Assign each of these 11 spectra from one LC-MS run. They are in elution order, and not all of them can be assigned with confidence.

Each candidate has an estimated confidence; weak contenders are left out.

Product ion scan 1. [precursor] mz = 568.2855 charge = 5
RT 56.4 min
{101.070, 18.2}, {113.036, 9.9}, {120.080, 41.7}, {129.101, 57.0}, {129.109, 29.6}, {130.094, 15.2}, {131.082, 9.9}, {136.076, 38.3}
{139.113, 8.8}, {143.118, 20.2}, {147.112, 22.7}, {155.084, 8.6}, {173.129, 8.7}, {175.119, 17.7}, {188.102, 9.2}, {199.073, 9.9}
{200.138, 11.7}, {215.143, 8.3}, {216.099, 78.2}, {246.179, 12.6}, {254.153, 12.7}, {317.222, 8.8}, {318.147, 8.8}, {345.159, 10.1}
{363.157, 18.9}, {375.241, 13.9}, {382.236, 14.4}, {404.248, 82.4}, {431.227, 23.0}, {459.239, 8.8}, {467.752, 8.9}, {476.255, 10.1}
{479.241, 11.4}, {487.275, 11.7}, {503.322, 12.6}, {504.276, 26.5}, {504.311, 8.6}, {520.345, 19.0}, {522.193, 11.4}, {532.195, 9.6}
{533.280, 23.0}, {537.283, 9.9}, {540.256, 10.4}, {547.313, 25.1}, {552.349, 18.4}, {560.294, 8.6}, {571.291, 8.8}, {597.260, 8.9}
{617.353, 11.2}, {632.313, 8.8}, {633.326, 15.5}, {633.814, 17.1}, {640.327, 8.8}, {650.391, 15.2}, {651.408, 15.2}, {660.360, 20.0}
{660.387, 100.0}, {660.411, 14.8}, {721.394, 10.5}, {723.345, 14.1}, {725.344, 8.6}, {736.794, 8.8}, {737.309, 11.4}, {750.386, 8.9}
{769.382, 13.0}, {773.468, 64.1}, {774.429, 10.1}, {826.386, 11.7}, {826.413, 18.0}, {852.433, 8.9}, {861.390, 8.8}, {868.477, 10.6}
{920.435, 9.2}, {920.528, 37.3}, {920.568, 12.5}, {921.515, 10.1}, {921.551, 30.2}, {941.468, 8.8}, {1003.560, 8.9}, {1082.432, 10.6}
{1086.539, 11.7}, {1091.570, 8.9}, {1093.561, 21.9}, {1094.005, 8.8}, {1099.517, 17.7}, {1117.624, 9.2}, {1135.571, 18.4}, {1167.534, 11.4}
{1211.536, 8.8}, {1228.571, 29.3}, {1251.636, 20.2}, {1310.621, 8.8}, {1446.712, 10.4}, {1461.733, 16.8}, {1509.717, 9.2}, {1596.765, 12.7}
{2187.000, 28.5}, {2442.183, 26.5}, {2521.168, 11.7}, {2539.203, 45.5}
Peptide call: unassigned

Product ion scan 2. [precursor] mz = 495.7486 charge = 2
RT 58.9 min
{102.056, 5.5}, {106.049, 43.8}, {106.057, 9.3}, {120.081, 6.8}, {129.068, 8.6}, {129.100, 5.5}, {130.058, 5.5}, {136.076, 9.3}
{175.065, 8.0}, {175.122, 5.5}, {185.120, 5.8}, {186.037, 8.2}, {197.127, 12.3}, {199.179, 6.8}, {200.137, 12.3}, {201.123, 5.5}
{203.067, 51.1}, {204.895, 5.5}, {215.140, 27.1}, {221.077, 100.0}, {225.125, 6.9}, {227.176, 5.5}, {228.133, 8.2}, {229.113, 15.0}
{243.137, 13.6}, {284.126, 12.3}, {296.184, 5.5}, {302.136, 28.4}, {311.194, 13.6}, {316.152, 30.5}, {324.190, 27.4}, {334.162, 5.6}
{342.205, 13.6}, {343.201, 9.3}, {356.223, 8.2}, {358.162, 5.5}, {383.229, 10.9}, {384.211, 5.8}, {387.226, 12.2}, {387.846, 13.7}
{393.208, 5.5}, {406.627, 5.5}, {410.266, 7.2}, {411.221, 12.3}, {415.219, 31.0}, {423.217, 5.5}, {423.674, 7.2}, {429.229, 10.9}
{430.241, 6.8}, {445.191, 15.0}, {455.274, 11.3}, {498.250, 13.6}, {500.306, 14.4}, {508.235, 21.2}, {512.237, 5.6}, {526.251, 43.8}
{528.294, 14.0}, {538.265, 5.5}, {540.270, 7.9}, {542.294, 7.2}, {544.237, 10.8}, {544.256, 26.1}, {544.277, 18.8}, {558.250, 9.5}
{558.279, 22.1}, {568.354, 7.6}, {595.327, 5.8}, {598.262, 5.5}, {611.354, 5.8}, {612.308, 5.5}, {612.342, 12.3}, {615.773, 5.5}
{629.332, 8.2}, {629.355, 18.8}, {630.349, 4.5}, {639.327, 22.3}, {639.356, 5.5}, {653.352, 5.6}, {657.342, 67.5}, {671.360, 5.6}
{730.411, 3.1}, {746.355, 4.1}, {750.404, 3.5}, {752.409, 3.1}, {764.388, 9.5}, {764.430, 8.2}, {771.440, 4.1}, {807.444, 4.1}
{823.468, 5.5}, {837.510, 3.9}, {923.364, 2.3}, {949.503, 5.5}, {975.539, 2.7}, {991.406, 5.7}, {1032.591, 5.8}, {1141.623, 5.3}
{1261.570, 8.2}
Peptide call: EIVSDLIDS
Posterior probability: 0.99
Could also be: none
PTMs: none
Formula: C42H71N9O18
Explained intensity: 49%
Bond coverage: 7 of 8
Ion assignments:
102.056,a1
106.049,y1
199.179,int. LI-CO
203.067,y2-H2O
215.140,a2
221.077,y2
225.125,b2-H2O
227.176,int. LI
243.137,b2
284.126,int. VSD-H2O
302.136,int. VSD
316.152,y3-H2O
324.190,b3-H2O
334.162,y3
342.205,b3
411.221,b4-H2O
415.219,int. IVSD
429.229,b4
526.251,b5-H2O
544.256,b5
639.327,b6-H2O
657.342,b6
752.409,b7-H2O

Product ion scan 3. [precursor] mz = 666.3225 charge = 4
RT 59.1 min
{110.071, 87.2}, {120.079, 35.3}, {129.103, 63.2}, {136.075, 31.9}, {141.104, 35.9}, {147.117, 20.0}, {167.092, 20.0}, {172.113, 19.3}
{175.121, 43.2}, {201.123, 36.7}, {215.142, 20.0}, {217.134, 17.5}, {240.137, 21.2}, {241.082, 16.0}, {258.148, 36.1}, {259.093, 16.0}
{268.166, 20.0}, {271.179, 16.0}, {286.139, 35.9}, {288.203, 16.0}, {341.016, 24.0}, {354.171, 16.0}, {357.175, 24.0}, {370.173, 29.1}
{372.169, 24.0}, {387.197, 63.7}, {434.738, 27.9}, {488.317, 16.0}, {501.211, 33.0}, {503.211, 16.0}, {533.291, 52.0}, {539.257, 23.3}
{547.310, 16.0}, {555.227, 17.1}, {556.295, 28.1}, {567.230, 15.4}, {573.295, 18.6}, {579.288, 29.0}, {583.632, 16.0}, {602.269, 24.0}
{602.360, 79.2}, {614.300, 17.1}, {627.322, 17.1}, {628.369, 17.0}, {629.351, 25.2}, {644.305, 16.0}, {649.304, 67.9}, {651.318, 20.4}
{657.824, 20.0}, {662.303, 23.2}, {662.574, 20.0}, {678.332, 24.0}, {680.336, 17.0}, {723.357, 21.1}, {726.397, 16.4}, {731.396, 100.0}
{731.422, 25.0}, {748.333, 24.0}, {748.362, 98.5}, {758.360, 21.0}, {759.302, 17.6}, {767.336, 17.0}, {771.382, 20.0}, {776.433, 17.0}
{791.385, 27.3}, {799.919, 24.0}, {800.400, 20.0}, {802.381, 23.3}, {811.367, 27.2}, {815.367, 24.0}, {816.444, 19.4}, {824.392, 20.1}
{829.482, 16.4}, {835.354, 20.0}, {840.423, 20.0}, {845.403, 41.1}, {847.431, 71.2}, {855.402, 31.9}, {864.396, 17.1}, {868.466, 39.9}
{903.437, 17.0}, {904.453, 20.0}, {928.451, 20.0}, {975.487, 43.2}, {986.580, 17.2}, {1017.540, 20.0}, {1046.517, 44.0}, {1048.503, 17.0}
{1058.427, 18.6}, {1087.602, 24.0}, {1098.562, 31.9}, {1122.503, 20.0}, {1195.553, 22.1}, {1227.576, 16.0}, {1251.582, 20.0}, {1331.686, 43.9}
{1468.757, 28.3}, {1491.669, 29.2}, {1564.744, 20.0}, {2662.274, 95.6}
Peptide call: KEELEEVAH(+57.02)ELAETEHENTVLR
Posterior probability: 0.55
Could also be: KEELEEVAHE(+57.02)LAETEHENTVLR 0.15; something unlisted 0.30
Positional isomers that this scan does not fully resolve.
Ion assignments, assuming the first:
110.071,Imm-H
175.121,y1
240.137,b2-H2O
258.148,b2
271.179,y2-NH3
288.203,y2
434.738,y7(2+)
488.317,y4
602.360,y5
614.300,y10(2+)
731.396,y6
758.360,b6
802.381,y20(3+)
824.392,b14-H2O(2+)
845.403,y21(3+)
868.466,y7
903.437,y15(2+)
928.451,b8
1098.562,y9
1227.576,y10
1251.582,b10
1564.744,b13
2662.274,precursor

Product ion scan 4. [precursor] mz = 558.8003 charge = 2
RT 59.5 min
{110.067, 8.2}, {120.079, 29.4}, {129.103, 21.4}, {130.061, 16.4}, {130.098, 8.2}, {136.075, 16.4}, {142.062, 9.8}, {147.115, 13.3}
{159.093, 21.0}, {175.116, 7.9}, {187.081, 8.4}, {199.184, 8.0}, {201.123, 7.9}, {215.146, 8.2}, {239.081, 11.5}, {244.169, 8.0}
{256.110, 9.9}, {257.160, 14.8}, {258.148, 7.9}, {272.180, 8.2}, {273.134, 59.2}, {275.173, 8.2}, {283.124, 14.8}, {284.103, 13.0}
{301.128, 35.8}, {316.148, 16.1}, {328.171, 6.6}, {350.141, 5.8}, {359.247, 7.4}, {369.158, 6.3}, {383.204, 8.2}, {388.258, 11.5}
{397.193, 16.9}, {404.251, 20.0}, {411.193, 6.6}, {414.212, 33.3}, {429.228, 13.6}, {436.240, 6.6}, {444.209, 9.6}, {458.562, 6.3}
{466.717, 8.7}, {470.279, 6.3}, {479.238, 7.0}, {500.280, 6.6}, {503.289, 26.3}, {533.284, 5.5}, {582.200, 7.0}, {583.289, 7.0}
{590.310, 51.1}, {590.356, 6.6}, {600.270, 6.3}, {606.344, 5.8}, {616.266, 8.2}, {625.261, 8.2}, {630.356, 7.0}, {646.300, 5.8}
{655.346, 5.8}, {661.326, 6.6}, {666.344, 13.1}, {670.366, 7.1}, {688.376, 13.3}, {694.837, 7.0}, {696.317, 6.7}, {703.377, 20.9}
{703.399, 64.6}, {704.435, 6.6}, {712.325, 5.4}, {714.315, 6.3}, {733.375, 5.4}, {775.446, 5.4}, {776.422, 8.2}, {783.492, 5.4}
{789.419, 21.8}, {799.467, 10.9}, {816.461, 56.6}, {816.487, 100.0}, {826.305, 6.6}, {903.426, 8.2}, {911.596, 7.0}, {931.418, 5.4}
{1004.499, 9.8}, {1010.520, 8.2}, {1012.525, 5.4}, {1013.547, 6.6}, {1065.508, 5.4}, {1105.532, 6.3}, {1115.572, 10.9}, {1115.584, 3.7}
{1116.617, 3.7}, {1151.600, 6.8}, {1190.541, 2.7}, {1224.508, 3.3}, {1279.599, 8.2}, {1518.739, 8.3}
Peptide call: NWLLSDLQK
Posterior probability: 0.99
Could also be: none
PTMs: none
Formula: C51H81N13O15
Explained intensity: 45%
Bond coverage: 7 of 8
Ion assignments:
129.103,y1-H2O
147.115,y1
159.093,Imm-W
201.123,int. LS
257.160,y2-H2O
258.148,y2-NH3
273.134,a2
275.173,y2
283.124,b2-H2O
284.103,b2-NH3
301.128,b2
388.258,y3
397.193,b3-NH3
414.212,b3
444.209,int. SDLQ
503.289,y4
590.310,y5
703.399,y6
712.325,b6-NH3
799.467,y7-NH3
816.487,y7
1116.617,precursor

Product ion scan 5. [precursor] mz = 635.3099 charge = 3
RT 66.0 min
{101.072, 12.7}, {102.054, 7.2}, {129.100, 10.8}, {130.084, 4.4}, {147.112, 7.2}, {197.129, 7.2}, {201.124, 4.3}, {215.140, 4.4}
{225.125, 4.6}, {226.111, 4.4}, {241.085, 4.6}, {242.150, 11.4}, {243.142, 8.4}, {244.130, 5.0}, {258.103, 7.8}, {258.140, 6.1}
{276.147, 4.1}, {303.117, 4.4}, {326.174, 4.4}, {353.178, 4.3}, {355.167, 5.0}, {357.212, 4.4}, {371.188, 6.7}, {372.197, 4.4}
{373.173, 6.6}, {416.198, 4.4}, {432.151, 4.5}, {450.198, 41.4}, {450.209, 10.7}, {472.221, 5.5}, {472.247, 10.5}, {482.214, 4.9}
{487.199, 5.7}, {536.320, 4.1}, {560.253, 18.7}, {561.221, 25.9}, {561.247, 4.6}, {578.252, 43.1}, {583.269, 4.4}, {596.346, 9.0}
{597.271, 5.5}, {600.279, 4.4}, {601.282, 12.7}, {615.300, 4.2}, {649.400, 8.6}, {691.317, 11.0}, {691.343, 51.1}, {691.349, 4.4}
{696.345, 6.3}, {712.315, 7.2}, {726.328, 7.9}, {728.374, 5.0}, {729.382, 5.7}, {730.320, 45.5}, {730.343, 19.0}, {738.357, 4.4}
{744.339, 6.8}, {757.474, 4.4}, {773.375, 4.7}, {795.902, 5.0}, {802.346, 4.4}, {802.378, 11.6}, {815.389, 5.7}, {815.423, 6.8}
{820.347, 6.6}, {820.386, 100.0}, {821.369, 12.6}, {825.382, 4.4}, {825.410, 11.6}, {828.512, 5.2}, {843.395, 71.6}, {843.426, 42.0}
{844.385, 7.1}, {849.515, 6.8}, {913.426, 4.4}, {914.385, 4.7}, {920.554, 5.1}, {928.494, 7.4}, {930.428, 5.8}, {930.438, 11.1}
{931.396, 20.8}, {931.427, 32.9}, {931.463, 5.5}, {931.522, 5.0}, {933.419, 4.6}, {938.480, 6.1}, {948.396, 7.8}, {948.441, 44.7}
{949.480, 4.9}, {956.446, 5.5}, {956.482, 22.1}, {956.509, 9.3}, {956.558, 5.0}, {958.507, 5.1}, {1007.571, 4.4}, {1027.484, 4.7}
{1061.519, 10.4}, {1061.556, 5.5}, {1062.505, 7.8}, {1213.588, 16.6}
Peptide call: DKEVEELLQEIQC(+57.02)E(+14.02)K
Posterior probability: 0.90
Could also be: none
PTMs: carbamidomethylation on C13 and methylation on E14
Formula: C80H134N20O31S
Explained intensity: 58%
Bond coverage: 12 of 14
Ion assignments:
101.072,Imm-Q
102.054,Imm-E
130.084,y1-NH3
147.112,y1
242.150,int. LQ
244.130,b2
353.178,int. LQE-H2O
355.167,b3-H2O
357.212,int. KEV
371.188,int. LQE
373.173,b3
432.151,int. QC(+57.02)E(+14.02)
450.198,y3
472.247,b4
487.199,int. EVEE
560.253,y4-H2O
578.252,y4
583.269,b5-H2O
601.282,b5
691.343,y5
712.315,b6-H2O
730.320,b6
802.378,y6-H2O
820.386,y6
825.410,b7-H2O
843.395,b7
928.494,a8
930.438,y7-H2O
931.427,y7-NH3
938.480,b8-H2O
948.441,y7
956.482,b8
1061.519,y8
1213.588,b10

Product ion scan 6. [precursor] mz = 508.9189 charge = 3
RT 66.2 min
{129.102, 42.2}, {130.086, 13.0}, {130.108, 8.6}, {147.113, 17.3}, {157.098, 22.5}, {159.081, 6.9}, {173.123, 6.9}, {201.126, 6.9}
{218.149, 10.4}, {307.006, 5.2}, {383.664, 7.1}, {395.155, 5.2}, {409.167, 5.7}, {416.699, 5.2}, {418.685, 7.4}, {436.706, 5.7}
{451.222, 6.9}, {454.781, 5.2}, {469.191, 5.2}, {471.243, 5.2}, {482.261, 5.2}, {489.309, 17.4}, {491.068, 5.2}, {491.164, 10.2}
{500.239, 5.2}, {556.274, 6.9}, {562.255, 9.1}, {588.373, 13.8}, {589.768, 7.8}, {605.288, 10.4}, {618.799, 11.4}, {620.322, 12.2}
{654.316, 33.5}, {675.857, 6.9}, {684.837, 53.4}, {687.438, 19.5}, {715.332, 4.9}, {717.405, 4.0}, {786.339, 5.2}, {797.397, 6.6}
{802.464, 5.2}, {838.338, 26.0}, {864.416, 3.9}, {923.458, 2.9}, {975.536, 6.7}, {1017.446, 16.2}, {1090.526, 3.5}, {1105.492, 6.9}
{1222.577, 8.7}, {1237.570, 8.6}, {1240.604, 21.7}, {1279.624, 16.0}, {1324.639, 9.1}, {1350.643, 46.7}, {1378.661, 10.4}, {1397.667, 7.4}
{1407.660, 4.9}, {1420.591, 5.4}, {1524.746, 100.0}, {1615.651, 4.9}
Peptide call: GVETIANDVVSLAAK + a calcium ion in place of two protons (+37.947 Da) (site open)
Posterior probability: 0.90
Could also be: none
Ion assignments:
129.102,a2
130.086,y1-NH3
147.113,y1
157.098,b2
201.126,y2-NH3
218.149,y2
482.261,b5-H2O
489.309,y5
588.373,y6
620.322,y12(2+)
684.837,y13(2+)
687.438,y7
838.338,b8
1105.492,b11-H2O
1222.577,y12-NH3
1350.643,y13-H2O
1378.661,b14

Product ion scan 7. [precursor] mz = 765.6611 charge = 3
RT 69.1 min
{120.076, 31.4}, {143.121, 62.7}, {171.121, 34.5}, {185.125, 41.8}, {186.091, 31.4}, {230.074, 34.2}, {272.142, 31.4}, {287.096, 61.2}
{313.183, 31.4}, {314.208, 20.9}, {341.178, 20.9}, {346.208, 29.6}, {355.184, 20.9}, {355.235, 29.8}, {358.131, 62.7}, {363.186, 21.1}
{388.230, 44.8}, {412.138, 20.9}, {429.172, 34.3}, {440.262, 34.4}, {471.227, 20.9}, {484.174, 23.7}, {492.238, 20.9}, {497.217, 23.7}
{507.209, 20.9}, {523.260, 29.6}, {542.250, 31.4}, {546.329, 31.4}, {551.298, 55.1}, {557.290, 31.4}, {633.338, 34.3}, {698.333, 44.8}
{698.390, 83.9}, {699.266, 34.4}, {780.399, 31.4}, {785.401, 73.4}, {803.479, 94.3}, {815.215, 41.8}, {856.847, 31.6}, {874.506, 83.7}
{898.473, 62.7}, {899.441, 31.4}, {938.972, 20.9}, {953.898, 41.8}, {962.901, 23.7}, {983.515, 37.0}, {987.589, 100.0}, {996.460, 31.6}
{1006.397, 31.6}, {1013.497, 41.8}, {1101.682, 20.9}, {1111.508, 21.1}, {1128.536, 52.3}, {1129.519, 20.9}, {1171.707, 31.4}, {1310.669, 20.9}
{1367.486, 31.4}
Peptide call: AVISPDGEC(+57.02)SIDDLSFYVNR with a calcium ion in place of two protons (+37.947 Da) (unlocalised)
Posterior probability: 0.40
Could also be: something unlisted 0.60
Ion assignments:
341.178,y5-NH3(2+)
388.230,y3
551.298,y4
785.401,y6
856.847,y14(2+)
898.473,y7
953.898,y16-H2O(2+)
962.901,y16(2+)
996.460,y8-NH3
1006.397,y17(2+)
1013.497,y8
1111.508,y9-NH3
1128.536,y9

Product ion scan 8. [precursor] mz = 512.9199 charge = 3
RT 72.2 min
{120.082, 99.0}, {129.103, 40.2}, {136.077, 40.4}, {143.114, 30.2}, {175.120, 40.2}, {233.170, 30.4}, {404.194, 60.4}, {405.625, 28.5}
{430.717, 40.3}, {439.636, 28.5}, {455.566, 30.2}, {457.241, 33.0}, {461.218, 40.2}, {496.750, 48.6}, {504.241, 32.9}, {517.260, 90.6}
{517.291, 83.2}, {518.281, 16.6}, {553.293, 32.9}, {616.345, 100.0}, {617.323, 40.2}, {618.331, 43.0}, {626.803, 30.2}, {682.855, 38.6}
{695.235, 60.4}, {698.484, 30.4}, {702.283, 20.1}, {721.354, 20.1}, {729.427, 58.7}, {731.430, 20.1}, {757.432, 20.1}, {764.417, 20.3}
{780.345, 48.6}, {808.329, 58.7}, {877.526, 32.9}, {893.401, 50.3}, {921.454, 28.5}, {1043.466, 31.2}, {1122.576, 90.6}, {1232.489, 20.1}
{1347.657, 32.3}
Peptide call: GDLELEIIVLNDR with a calcium ion in place of two protons (+37.947 Da); the site is not settled
Posterior probability: 0.90
Could also be: none
Ion assignments:
175.120,y1
404.194,y3
616.345,y5
617.323,y10-H2O(2+)
682.855,y11(2+)
729.427,y6
780.345,a7
808.329,b7
1122.576,y9
1347.657,y11-NH3

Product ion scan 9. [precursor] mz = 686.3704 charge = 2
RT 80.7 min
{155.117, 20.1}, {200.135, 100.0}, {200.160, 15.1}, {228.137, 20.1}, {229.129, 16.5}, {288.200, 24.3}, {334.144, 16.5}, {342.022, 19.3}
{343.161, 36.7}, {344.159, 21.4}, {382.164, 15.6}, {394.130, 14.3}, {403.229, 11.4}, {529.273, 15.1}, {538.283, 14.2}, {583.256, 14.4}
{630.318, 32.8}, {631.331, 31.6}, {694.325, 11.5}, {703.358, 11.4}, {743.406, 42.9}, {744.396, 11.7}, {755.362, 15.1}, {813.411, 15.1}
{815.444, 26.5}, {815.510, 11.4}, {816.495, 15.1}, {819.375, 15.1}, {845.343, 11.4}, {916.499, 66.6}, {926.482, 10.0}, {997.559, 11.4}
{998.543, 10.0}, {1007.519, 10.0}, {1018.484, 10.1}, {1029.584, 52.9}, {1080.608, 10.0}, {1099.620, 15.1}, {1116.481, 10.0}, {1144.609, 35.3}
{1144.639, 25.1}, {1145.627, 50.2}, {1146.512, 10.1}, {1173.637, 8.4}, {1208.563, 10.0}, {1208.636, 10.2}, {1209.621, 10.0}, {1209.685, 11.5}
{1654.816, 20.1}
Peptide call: NIDLTAIIS(+27.99)DLR
Posterior probability: 0.85
Could also be: something unlisted 0.15
PTMs: formylation on S9
Formula: C59H102N16O21
Explained intensity: 40%
Bond coverage: 7 of 11
Ion assignments:
200.135,a2
228.137,b2
288.200,y2
343.161,b3
403.229,y3
631.331,y5
815.444,y7
916.499,y8
1029.584,y9
1144.609,y10

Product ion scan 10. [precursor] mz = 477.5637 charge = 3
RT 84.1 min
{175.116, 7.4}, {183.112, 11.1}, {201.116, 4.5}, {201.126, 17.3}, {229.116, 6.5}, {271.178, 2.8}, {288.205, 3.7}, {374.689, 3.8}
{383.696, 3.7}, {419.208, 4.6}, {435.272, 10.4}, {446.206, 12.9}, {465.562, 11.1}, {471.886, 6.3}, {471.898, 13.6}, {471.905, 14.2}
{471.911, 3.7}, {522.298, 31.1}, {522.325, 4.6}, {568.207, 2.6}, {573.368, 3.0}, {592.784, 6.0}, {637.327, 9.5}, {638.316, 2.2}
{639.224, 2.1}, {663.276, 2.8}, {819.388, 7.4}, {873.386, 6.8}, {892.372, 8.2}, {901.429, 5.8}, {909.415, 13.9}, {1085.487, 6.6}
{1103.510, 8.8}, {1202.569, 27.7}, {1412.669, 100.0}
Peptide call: EVVSDLIDSFLR + a potassium ion in place of a proton (+37.956 Da) (site open)
Posterior probability: 0.90
Could also be: none
Ion assignments:
175.116,y1
201.126,a2
229.116,b2
271.178,y2-NH3
288.205,y2
435.272,y3
471.898,precursor-NH3(3+)
522.298,y4
568.207,b5
592.784,y10-H2O(2+)
637.327,y5
663.276,b6-H2O
909.415,b8
1085.487,y9-H2O
1103.510,y9
1202.569,y10

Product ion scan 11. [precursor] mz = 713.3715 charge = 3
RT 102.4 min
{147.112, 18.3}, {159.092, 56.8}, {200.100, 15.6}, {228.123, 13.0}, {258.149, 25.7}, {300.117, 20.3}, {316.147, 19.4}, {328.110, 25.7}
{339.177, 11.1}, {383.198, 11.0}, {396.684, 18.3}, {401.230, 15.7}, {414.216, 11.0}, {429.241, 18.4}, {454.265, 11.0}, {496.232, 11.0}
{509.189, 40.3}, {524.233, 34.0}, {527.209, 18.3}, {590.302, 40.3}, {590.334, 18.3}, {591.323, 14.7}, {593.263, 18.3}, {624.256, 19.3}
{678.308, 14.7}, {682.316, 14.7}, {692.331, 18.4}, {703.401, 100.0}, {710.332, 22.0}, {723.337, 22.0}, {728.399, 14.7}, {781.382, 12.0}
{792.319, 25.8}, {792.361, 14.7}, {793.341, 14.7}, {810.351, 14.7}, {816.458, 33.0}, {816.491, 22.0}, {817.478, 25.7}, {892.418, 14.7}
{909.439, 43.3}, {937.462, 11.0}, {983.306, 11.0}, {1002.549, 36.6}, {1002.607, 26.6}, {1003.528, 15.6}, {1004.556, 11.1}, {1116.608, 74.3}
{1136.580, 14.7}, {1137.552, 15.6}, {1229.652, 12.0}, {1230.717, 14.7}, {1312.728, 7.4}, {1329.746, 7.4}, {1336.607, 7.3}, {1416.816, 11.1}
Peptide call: QAPS(+27.99)DPVSVLNWLLSDLQK
Posterior probability: 0.60
Could also be: (+27.99)-QAPSDPVSVLNWLLSDLQK 0.15; QAPSDPVS(+27.99)VLNWLLSDLQK 0.05; something unlisted 0.20
Positional isomers that this scan does not fully resolve.
Ion assignments, assuming the first:
147.112,y1
159.092,Imm-W
200.100,b2
258.149,y2-NH3
414.216,int. LNW
509.189,b5-H2O
524.233,int. PS(+27.99)DPV
527.209,b5
624.256,b6
703.401,y6
723.337,b7
792.361,b8-H2O
793.341,b8-NH3
810.351,b8
816.491,y7
892.418,b9-NH3
909.439,b9
1002.549,y8
1116.608,y9
1136.580,b11

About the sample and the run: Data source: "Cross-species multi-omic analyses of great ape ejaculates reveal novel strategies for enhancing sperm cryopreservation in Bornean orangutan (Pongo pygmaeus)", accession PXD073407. Species in the dataset: Pan troglodytes and Pongo pygmaeus. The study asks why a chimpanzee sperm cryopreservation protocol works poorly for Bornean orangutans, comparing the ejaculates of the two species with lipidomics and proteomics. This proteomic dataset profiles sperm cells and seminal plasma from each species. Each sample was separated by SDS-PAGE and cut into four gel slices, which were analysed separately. Conditions of this sample: material: sperm cells. Enzymatic digestion was performed using trypsin. The data come from Orbitrap Fusion.